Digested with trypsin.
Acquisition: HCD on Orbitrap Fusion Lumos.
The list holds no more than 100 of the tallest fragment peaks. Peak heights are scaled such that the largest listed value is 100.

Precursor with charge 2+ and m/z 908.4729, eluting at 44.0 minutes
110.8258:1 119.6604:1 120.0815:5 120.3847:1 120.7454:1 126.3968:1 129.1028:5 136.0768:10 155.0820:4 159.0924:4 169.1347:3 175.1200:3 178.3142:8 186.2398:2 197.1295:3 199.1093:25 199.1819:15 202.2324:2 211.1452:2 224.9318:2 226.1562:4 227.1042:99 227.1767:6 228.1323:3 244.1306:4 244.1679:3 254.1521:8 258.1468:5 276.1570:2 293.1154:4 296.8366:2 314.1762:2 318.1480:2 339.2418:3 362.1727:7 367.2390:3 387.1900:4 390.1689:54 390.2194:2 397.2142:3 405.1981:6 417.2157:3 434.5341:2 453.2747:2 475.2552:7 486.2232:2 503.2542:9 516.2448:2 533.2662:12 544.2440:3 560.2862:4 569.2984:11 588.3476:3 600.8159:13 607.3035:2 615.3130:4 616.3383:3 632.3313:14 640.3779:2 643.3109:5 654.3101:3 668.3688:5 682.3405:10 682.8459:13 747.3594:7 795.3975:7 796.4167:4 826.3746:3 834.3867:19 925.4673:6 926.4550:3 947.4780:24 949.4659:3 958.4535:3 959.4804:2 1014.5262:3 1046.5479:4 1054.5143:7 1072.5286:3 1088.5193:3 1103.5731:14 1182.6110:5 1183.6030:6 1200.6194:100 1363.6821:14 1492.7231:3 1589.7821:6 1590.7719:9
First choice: LLPEYPGVLSDVQEEK
Assignment confidence: confident, 99%
Modified residues: none
Monoisotopic mass: 1814.9302 Da
Mass error: +0.6 ppm
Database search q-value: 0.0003
Neutral mass: 1814.931 Da
Residues whose order the peaks leave open: E15-K16
Identified fragments:
y2: 276.1570
y3: 405.1981
y4: 533.2662
y5: 632.3313
y6: 747.3594
y7: 834.3867
y8: 947.4780
y9: 1046.5479
y10: 1103.5731
y11: 1200.6194
y11++: 600.8159
y12: 1363.6821
y12++: 682.3405
y13: 1492.7231
y14: 1589.7821
y14++: 795.3975
b2: 227.1767
b4: 453.2747
b5: 616.3383
y1-H2O: 129.1028
y2-H2O: 258.1468
y3-H2O: 387.1900
y5-NH3: 615.3130
y11-H2O: 1182.6110
y11-NH3: 1183.6030
a2: 199.1819
a5: 588.3476
internal PG: 155.0820
internal PE-CO: 199.1093
internal LP: 211.1452
internal PE: 227.1042
internal PGV: 254.1521
internal EY: 293.1154
internal YPG: 318.1480
internal PGVL: 367.2390
internal PEY: 390.1689
internal YPGV: 417.2157
internal VQEE: 486.2232
internal LPEY: 503.2542
internal PEYPG: 544.2440
internal PGVLSD: 569.2984
internal PEYPGV: 643.3109
immonium Y: 136.0768
y12++ 13C: 682.8459
y14 13C: 1590.7719